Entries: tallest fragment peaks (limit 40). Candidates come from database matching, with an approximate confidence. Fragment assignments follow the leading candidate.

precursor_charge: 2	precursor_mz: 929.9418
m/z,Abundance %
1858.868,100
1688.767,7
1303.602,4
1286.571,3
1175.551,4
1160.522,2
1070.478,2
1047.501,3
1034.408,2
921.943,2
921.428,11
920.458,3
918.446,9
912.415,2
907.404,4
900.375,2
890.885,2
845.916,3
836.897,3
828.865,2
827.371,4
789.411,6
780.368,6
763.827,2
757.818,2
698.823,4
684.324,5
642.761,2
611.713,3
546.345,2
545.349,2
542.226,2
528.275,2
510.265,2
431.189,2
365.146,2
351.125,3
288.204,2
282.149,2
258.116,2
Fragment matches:
  288.204 y2
  545.349 y4
  789.411 y6
  918.446 y7
  1047.501 y8
  1175.551 y9
  1303.602 y10
  780.368 y12^2
  1688.767 y13
  684.324 b6
  1070.478 b9
  1286.571 y10-NH3
  282.149 b3-H2O
  921.428 prec-NH3^2
  1858.868 prec
What it could be:
1) AVEQQQQEEEDEKIR | almost certain, 99%
Modifications: none
Elemental formula: C75H123N23O32
Theoretical neutral mass: 1857.8704 Da
Error: -0.8 ppm
Source protein: Cilia- and flagella- associated protein 210 (Cfap210, A0JLY1)
Position in protein: 278-292
Protein's organism: Mus musculus
Order not shown by the fragments: A1-V2, E10-D11, E12-K13, I14-R15

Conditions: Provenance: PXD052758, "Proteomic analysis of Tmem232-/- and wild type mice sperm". Derived from Mus musculus. Conditions of this sample: material: sperm from caudal epididymis; time: 8 weeks old; multiplexed genotypes: Tmem232 knockout and wild type. Proteolysis was carried out with trypsin. Instrument for these spectra: timsTOF Pro. Multiply charged fragments may be listed at their singly charged m/z, since the data were charge-deconvoluted.